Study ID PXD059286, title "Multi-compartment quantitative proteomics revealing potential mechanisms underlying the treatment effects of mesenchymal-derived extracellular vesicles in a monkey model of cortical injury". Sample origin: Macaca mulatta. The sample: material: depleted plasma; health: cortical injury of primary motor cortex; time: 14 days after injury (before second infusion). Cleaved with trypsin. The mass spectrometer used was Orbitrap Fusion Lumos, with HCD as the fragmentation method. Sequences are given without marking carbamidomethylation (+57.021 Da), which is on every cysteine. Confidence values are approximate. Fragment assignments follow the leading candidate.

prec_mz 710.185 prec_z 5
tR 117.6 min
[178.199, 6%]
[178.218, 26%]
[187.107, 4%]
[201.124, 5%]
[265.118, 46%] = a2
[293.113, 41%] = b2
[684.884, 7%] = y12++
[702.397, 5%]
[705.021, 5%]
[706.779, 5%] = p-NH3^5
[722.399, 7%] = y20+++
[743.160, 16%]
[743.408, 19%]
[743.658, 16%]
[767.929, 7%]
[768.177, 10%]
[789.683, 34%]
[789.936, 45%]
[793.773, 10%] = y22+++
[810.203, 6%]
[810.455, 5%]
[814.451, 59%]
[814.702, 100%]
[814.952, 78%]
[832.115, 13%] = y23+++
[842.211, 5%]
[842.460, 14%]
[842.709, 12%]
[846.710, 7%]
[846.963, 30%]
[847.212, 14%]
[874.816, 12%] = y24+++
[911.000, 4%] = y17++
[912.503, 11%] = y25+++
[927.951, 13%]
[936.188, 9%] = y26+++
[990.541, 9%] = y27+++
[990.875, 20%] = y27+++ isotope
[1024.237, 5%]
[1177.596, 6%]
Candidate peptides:
- YEVSVYALKDTLTSRPAQGVVTTLENVSPPRR (90%)
PTMs: none | Monoisotopic mass: 3545.8842 Da | Matched intensity: 26% | Bonds covered: 10 of 31 | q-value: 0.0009 | Protein: Fibronectin (FN1, G7N8U7) | Location: 1879-1910 | Taxon: Macaca mulatta | Measured neutral mass: 3545.889 Da